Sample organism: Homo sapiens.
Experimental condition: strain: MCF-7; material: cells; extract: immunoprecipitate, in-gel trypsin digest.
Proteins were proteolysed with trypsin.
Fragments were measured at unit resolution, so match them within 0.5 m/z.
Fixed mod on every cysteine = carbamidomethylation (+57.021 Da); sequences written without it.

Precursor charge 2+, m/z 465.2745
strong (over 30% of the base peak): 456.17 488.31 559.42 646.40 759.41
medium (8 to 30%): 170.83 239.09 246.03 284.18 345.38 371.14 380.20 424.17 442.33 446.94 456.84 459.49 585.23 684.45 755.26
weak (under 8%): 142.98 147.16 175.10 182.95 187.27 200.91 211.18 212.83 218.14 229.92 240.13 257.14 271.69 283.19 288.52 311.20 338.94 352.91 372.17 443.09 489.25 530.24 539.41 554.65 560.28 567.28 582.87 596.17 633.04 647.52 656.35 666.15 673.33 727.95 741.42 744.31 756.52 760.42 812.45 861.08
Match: GLLSAE(me)VAR
Probability: 0.90
Modified residues: methylation on E6
Chemical formula: C40H72N12O13
Precursor error: +0.3 ppm
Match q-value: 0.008
Residues the ladder does not order: G1-L2
Peaks accounted for:
* 170.83 = b2
* 175.10 = y1
* 246.03 = y2
* 284.18 = b3
* 345.38 = y3
* 371.14 = b4
* 372.17 = b4 13C
* 380.20 = y7 2+
* 424.17 = b5-H2O
* 442.33 = b5
* 456.17 = precursor-H2O 2+
* 488.31 = y4
* 489.25 = y4 13C
* 559.42 = y5
* 560.28 = y5 13C
* 567.28 = b6-H2O
* 585.23 = b6
* 646.40 = y6
* 647.52 = y6 13C
* 656.35 = a7
* 684.45 = b7
* 741.42 = y7-H2O
* 755.26 = b8
* 759.41 = y7
* 760.42 = y7 13C